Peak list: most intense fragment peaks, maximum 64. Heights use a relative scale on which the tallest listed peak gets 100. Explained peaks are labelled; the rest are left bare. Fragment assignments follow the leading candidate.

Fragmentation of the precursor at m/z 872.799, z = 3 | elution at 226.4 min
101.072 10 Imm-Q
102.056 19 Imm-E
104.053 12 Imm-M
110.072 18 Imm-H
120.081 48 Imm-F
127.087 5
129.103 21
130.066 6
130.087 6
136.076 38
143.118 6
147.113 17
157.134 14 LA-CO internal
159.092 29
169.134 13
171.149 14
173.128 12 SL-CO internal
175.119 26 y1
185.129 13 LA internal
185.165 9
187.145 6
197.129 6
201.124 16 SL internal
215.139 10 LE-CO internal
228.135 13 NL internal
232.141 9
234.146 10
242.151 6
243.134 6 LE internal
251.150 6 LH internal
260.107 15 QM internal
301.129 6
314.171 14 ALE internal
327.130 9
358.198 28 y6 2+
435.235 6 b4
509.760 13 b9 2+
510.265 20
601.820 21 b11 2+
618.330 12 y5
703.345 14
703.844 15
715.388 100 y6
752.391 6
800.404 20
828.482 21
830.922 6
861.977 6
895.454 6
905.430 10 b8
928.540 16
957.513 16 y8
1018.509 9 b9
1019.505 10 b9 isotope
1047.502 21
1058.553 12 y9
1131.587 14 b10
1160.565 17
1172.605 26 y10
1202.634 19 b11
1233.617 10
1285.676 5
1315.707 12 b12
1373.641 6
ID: PSLHPQMNLLALENTEIPPFAQR - firm, 99%
Cleavages seen: 12 of 22; Protein match: TOM1-like protein 1 (TOM1L1, O75674); Residues: 359-381; Taxon: Homo sapiens; Observed mass: 2615.375 Da

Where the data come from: Derived from Homo sapiens. Experimental condition: material: cell line; strain: TOV112D. Proteins were cut into peptides with trypsin. The spectra were recorded with HCD fragmentation.